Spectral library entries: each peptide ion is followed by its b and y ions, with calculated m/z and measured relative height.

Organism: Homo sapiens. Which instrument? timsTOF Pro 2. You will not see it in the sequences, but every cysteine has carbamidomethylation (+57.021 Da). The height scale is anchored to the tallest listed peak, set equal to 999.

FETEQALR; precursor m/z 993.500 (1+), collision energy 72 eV
277.118	805	b_2
359.240	999	y_3
378.166	626	b_3
487.299	686	y_4
635.267	745	b_5
706.304	760	b_6
717.389	969	y_6

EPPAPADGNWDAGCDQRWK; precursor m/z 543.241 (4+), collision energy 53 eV
395.193	999	b_4
475.219	630	y_7²⁺
661.291	500	y_10²⁺
735.331	785	b_8
849.374	547	b_9

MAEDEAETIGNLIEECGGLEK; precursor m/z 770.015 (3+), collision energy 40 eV
147.113	999	y_1
203.085	455	b_2
276.155	289	y_2
332.127	300	b_3
446.261	466	y_4
447.154	216	b_4
503.282	405	y_5
576.197	400	b_5
647.234	255	b_6
663.313	122	y_6
776.277	205	b_7
792.356	50	y_7
921.398	255	y_8

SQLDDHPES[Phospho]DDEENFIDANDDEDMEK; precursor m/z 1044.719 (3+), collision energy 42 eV
147.113	943	y_1
216.098	593	b_2
276.155	340	y_2
407.196	538	y_3
441.163	274	y_7²⁺
444.209	340	b_4
498.185	294	y_8²⁺
522.223	309	y_4
545.198	390	b_9²⁺
559.236	223	b_5
651.265	350	y_5
660.225	735	b_11²⁺
696.295	385	b_6
724.746	299	b_12²⁺
766.292	999	y_6
793.348	238	b_7
846.289	517	b_14²⁺
881.319	269	y_7
919.823	279	b_15²⁺
922.390	269	b_8
995.362	299	y_8
1066.399	365	y_9
1069.397	177	b_18²⁺
1181.426	578	y_10
1204.415	228	b_10
1294.510	340	y_11
1319.442	46	b_11
1441.579	172	y_12
1448.485	304	b_12
1555.622	101	y_13
1577.528	137	b_13
1684.664	193	y_14
1691.570	203	b_14

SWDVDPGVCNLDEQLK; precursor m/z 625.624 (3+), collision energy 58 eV
274.119	333	b_2
389.146	481	b_3
603.241	533	b_5
632.325	474	y_5
636.816	577	y_11²⁺
694.330	185	y_12²⁺
700.294	348	b_6
745.409	318	y_6
757.315	999	b_7
859.452	592	y_7
1019.483	407	y_8
1175.573	74	y_10
1272.625	355	y_11

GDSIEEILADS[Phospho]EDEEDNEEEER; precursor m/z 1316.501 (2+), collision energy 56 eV
175.119	586	y_1
260.088	518	b_3
304.162	436	y_2
373.172	654	b_4
433.204	323	y_3
502.214	743	b_5
562.247	774	y_4
631.257	623	b_6
691.289	654	y_5
744.341	398	b_7
805.332	451	y_6
857.425	428	b_8
920.359	579	y_7
928.462	315	b_9
1043.489	143	b_10
1049.402	398	y_8
1178.444	999	y_9
1293.471	533	y_10
1422.514	255	y_11
1589.512	330	y_12
1704.539	308	y_13
1775.576	285	y_14
1888.660	68	y_15

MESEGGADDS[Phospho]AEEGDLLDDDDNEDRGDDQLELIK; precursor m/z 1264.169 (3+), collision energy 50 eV
147.113	999	y_1
260.197	444	y_2
261.090	212	b_2
348.122	366	b_3
373.281	315	y_3
477.165	307	b_4
502.324	385	y_4
534.186	268	b_5
591.208	212	b_6
593.825	263	y_10²⁺
615.408	362	y_5
651.338	153	y_11²⁺
662.245	268	b_7
743.466	248	y_6
772.881	539	y_13²⁺
777.272	252	b_8
830.395	260	y_14²⁺
858.493	150	y_7
887.908	503	y_15²⁺
892.299	220	b_9
945.422	248	y_16²⁺
973.520	181	y_8
1002.935	299	y_17²⁺
1030.542	118	y_9
1059.477	488	y_18²⁺
1116.019	378	y_19²⁺
1173.533	268	y_20²⁺
1186.643	173	y_10
1202.043	330	y_21²⁺
1266.565	185	y_22²⁺
1301.670	205	y_11
1331.086	185	y_23²⁺
1366.604	205	y_24²⁺
1388.420	114	b_13
1430.712	39	y_12
1450.104	165	y_25²⁺
1507.617	122	y_26²⁺
1524.520	35	b_28²⁺
1544.755	173	y_13
1560.468	90	b_15
1565.131	201	y_27²⁺
1588.549	90	b_29²⁺
1600.649	201	y_28²⁺
1645.091	268	b_30²⁺
1657.671	87	y_30²⁺
1659.782	161	y_14
1722.192	208	y_31²⁺
1766.155	169	b_32²⁺
1774.809	83	y_15
1786.636	79	b_17
1830.229	75	y_33²⁺
1889.836	165	y_16

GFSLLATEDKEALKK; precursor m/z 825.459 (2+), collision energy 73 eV
205.097	734	b_2
275.208	180	y_2
292.129	999	b_3
388.292	233	y_3
405.213	237	b_4
459.329	273	y_4
518.297	177	b_5
588.372	88	y_5
589.334	144	b_6
690.382	201	b_7
716.466	461	y_6
819.425	233	b_8
831.493	160	y_7
960.536	385	y_8
1061.584	662	y_9
1062.547	177	b_10
1132.621	722	y_10
1191.589	197	b_11
1245.705	622	y_11
1262.626	185	b_12
1358.789	177	y_12
1375.710	132	b_13
1445.821	92	y_13
1503.805	88	b_14

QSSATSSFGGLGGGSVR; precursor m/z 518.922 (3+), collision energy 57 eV
175.119	414	y_1
274.187	267	y_2
418.241	227	y_4
475.262	282	y_5
532.284	999	y_6
562.247	182	b_6
645.368	353	y_7
702.389	262	y_8
759.411	620	y_9
906.479	227	y_10

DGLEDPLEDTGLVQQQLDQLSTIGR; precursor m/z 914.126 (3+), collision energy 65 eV
232.140	547	y_2
286.140	268	b_3
345.224	290	y_3
415.182	329	b_4
446.272	257	y_4
530.209	491	b_5
533.304	419	y_5
627.262	407	b_6
646.388	340	y_6
693.870	312	y_12²⁺
740.346	190	b_7
774.447	999	y_7
828.457	279	y_15²⁺
869.389	240	b_8
889.474	703	y_8
984.416	324	b_9
1002.558	580	y_9
1085.463	279	b_10
1130.616	368	y_10
1142.485	123	b_11
1255.569	407	b_12
1258.675	223	y_11
1354.637	223	b_13
1386.734	50	y_12
1482.696	218	b_14
1598.886	307	y_14
1610.754	106	b_15
1738.813	234	b_16